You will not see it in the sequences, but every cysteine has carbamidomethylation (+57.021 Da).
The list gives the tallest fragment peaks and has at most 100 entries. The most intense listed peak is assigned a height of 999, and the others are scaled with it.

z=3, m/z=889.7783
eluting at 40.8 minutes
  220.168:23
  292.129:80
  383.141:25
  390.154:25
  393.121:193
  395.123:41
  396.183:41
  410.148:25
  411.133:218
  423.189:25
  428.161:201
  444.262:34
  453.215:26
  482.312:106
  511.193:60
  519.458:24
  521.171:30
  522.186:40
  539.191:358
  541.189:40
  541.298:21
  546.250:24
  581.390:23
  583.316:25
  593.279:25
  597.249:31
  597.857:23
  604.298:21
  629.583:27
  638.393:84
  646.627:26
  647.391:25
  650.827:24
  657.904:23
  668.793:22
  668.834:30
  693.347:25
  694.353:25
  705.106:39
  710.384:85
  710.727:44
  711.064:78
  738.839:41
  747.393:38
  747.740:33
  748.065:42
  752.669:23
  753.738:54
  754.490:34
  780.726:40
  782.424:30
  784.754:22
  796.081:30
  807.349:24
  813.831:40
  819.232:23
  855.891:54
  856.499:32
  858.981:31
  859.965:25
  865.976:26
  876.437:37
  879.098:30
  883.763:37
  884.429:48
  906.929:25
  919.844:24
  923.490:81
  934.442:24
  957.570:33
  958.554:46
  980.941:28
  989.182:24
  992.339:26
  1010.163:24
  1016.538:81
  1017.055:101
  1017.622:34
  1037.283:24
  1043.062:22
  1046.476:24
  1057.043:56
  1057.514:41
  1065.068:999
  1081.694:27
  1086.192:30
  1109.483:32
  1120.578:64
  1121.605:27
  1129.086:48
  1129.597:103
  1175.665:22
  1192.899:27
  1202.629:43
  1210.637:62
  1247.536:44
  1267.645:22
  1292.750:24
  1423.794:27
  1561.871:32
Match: CSYQPSVEGVHMVHVTFAGVPIPR (99%)
PTMs: only the fixed ones | Calculated mass: 2666.3097 Da | Mass error: +1.2 ppm | Share of listed intensity explained: 52% | Backbone bonds with an ion: 12 of 23 | Observed mass: 2666.313 Da | Order taken from the database: C1-S2, S6-V7, G9-H11, V13-V15, F17-A18, G19-V20, P21-R24
Ion assignments:
482.312 y4
638.393 y6
856.499 y8
957.570 y9
1292.750 y12
1423.794 y13
858.981 y16^2
923.490 y17^2
1016.538 y19^2
1065.068 y20^2
1129.086 y21^2
1210.637 y22^2
411.133 b3
539.191 b4
855.891 b15^2
1175.665 y11-18
1120.578 y21-17^2
393.121 b3-18
521.171 b4-18
383.141 a3
511.193 a4
883.763 precursor-18^3
292.129 YQ internal
1129.597 y21^2 13C

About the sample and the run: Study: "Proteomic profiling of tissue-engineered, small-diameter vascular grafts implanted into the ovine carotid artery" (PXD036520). The sample under study is from Ovis aries. The enzyme used for digestion was trypsin. For these measurements the instrument was timsTOF Pro.